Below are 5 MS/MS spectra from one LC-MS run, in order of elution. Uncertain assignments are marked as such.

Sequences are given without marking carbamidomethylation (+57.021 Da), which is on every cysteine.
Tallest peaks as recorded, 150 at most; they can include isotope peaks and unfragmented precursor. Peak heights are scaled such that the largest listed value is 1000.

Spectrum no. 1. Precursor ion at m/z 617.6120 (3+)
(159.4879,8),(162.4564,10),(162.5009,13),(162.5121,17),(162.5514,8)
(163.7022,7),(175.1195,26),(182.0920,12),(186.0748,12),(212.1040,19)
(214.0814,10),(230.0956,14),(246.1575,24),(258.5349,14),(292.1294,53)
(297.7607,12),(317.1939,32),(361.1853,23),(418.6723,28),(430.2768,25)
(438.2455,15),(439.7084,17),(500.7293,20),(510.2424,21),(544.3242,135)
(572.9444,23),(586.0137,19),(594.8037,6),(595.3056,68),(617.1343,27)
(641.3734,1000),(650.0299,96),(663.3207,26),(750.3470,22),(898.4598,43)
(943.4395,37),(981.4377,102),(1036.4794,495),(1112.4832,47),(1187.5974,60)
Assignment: SAGHLGASSSGS(+79.97)MPNLAAR
Match confidence: 40%
Runners-up: SAGHLGAS(+79.97)SSGSMPNLAAR - 15%; S(+79.97)AGHLGASSSGSMPNLAAR - 15%; SAGHLGASS(+79.97)SGSMPNLAAR - 10%
Peak identities, taking the likeliest candidate:
y(1) 175.1195
internal PN 212.1040
y(2) 246.1575
y(3) 317.1939
y(4) 430.2768
y(5) 544.3242
y(6) 641.3734
b(8)-H2O 663.3207
b(9)-H2O 750.3470
y(9)-H3PO4 898.4598
b(12)-H3PO4 981.4377
b(13)-H3PO4 1112.4832

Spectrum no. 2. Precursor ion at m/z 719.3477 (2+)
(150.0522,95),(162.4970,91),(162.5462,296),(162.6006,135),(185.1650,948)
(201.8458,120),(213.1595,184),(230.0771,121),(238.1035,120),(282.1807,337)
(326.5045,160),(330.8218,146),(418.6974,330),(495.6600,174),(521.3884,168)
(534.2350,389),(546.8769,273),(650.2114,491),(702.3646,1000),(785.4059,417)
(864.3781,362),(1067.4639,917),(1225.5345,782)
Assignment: VISAPST(+79.97)PEDLTK
Match confidence: 85%
Runners-up: VISAPS(+79.97)TPEDLTK - 5%
Modified residues: phosphorylation on T7 | Calculated monoisotopic mass: 1436.6800 Da
Peak identities, taking the likeliest candidate:
a(2) 185.1650
b(2) 213.1595
b(3)-H2O 282.1807
y(9)++ 534.2350
y(6) 702.3646
y(7)-H3PO4 785.4059
y(9) 1067.4639
y(11) 1225.5345

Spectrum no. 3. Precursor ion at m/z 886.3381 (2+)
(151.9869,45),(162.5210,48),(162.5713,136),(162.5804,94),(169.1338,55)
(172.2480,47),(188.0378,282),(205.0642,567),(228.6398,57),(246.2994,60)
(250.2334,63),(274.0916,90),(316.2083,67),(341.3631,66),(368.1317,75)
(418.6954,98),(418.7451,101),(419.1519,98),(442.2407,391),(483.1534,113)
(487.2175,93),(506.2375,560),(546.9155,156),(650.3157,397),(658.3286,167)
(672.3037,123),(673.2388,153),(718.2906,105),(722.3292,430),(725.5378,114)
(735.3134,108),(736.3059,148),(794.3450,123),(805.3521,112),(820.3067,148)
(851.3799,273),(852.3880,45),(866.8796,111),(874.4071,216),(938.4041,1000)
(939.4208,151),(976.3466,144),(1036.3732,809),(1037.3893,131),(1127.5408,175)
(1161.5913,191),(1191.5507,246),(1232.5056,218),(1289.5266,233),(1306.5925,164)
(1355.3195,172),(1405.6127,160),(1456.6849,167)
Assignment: GM(+15.99)YDGPVSEFS(+79.97)PM(+15.99)SR
Match confidence: 98%
Modified residues: oxidation on M2, phosphorylation on S11 and oxidation on M13 | Calculated monoisotopic mass: 1770.6630 Da
Peak identities:
b(2) 205.0642
b(3) 368.1317
y(4)-CH4SO 442.2407
b(4) 483.1534
y(4) 506.2375
b(7)-CH4SO 672.3037
y(5) 673.2388
b(7)-H2O 718.2906
y(6)-H3PO4 722.3292
y(13)-H3PO4++ 735.3134
b(7) 736.3059
y(6) 820.3067
y(7)-H3PO4 851.3799
y(7)-H3PO4 iso1 852.3880
y(8)-H3PO4 938.4041
y(8) 1036.3732
y(11)-H3PO4 1191.5507
y(10) 1232.5056
y(11) 1289.5266
y(12)-H3PO4 1306.5925

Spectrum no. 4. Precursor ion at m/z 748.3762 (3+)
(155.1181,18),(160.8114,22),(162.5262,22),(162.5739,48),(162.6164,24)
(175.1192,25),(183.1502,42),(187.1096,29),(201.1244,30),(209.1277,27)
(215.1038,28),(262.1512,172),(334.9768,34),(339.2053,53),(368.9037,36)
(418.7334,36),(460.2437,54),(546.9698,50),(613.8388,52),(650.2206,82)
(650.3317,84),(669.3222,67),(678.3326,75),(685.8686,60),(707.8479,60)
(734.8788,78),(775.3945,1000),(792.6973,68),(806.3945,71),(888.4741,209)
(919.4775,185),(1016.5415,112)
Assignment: ELSNRHS(+79.97)LPLQLPSTLDSR
Match confidence: 45%
Runners-up: ELS(+79.97)NRHSLPLQLPSTLDSR - 45%
Protein match: E3 ubiquitin-protein ligase CBL (LOC113115080, A0A6P6QXC2) | Protein positions: 599-617
Peak identities, taking the likeliest candidate:
y(1) 175.1192
internal LS 201.1244
y(2) 262.1512
internal PLQ 339.2053
b(8)-H3PO4++ 460.2437
y(11)++ 613.8388
b(11)-H2O++ 669.3222
y(6) 678.3326
b(12)-H3PO4++ 685.8686
b(12)++ 734.8788
y(7) 775.3945
b(7)-H3PO4 806.3945
y(8) 888.4741
b(8)-H3PO4 919.4775
y(9) 1016.5415

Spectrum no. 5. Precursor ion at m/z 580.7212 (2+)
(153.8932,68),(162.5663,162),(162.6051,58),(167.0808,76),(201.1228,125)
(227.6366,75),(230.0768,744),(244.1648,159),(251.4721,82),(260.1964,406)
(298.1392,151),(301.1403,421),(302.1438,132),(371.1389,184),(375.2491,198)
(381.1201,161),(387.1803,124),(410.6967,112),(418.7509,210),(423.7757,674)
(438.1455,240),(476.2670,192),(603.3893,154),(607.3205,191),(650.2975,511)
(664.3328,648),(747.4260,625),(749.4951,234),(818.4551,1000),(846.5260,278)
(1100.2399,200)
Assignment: (-17.03)-QMS(+79.97)SGMSEIK
Match confidence: 75%
Runners-up: (-17.03)-QMSS(+79.97)GMSEIK - 25%
Peak identities, taking the likeliest candidate:
y(2) 260.1964
y(8)-H3PO4++ 410.6967
y(4) 476.2670
y(5) 607.3205
y(6) 664.3328

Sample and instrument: Source species: Carassius carassius. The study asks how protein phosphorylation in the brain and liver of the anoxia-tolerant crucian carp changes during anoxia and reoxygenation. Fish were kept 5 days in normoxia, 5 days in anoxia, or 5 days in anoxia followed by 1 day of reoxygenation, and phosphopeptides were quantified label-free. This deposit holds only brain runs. Sample details: material: brain; extract: phosphopeptides (TiO2 enrichment). The digest was prepared with trypsin. Data were collected on Q Exactive.